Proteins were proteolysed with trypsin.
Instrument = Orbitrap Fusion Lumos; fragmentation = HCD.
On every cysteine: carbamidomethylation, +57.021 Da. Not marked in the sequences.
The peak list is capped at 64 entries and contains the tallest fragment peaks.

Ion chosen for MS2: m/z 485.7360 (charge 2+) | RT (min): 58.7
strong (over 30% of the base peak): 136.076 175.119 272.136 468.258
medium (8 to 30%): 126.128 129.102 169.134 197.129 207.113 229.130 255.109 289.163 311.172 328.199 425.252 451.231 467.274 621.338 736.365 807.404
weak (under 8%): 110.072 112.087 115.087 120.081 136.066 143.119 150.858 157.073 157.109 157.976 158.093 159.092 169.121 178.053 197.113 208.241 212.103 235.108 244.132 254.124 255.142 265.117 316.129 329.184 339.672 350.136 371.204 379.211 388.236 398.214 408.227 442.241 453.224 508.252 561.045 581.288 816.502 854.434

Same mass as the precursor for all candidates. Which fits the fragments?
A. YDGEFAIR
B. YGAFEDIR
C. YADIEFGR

(C)
The b and y ions that match come to 2 for A, 2 for B and 9 for C.

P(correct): 0.99
Interpreted peaks:
R-NH3 immonium 112.087
F immonium 120.081
Y immonium 136.076
y1-H2O 157.109
y1-NH3 158.093
y1 175.119
a2 207.113
b2 235.108
y5^2 311.172
b3 350.136
y3 379.211
y4 508.252
y5 621.338
y6 736.365
y7 807.404